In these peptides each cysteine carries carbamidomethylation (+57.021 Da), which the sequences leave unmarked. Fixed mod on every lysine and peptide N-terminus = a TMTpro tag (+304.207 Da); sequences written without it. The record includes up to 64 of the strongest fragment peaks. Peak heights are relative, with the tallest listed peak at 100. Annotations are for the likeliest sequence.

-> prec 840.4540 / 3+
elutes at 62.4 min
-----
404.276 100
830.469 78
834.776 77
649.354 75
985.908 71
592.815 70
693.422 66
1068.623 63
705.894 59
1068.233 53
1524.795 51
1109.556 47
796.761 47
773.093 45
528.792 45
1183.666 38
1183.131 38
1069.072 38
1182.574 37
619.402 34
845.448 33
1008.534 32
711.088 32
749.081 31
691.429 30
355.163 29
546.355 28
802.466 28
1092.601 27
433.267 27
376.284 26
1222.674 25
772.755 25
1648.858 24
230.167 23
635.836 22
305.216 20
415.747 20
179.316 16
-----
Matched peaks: 1008.534 is y7 | 1109.556 is y8 +T | 1222.674 is y9 +I | 845.448 is y13^2+ | 433.267 is b1 +Q | 546.355 is b2 +L | 693.422 is b3 +F | 830.469 is b4 +H | 415.747 is b4^2+ | 528.792 is b6^2+ +PE | 592.815 is b7^2+ +Q | 649.354 is b8^2+ +L | 705.894 is b9^2+ +I | 834.776 is p-17^3+
Peptide: QLFHPEQLITGKEDAAN
Confidence: 0.80
Other candidates: QIFHPEQLITGKEDAAN, 0.20
The sequence fits with Ile and with Leu.
Measured neutral mass: 2518.340 Da

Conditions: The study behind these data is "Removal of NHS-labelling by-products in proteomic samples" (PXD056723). The study covers Homo sapiens and Bos taurus. The study develops a post-labelling treatment to reverse over-labelling of serine, threonine and tyrosine residues by NHS-ester isobaric (TMT) reagents, aiming to improve identification and quantitation. A BSA/casein digest was treated with methanol, ammonium hydroxide, hydroxylamine or methylamine, and TMTpro-labelled Expi293 human cell peptides were quenched with Tris, hydroxylamine or methylamine, then pooled and phospho-enriched to test compatibility with phosphopeptides. Recorded for this sample: strain: Expi293; material: cell line tryptic peptides; treatment: Tris quench. Protein digestion was performed with trypsin. Instrument: Orbitrap Ascend, HCD.